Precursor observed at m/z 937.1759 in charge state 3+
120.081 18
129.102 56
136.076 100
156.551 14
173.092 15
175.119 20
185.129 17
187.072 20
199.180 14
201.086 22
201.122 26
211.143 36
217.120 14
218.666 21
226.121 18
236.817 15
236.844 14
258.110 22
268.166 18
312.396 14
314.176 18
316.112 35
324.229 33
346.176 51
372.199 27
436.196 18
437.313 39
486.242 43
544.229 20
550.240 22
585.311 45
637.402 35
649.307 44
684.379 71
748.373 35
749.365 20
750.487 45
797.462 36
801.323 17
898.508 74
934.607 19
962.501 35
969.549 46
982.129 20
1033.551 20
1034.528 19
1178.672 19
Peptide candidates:
#1 ANKPLLIIAEDVEGEALATLVVNNM(+15.99)R	90%
Molecular formula: C122H209N33O40S
Explained intensity: 56%
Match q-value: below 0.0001
Protein: Chaperonin GroEL (groEL, B4EXE2)
Residues: 243-268
Species: Proteus mirabilis
Neutral mass: 2808.506 Da
Stretches of unproven order: A1-L6, I8-A9, E10-D11, V12-L17, T19-L20, N24-M25
Labelled peaks:
* 175.12 = y1+
* 258.11 = internal GEA
* 316.11 = internal AED
* 324.23 = internal PLL
* 372.20 = y3-CH4SO+
* 436.20 = y3+
* 437.31 = internal PLLI
* 486.24 = y4-CH4SO+
* 550.24 = y4+
* 585.31 = y5-CH4SO+
* 637.40 = b6+
* 649.31 = y5+
* 684.38 = y6-CH4SO+
* 748.37 = y6+
* 750.49 = b7+
* 797.46 = y7-CH4SO+
* 898.51 = y8-CH4SO+
* 934.61 = b9+
* 962.50 = y8+
* 969.55 = y9-CH4SO+
* 1033.55 = y9+
* 1178.67 = b11+

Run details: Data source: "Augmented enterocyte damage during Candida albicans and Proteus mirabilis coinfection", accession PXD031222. The study's record names Candida albicans and Proteus mirabilis HI4320. Proteins were cut into peptides with trypsin. Source instrument: Q Exactive HF.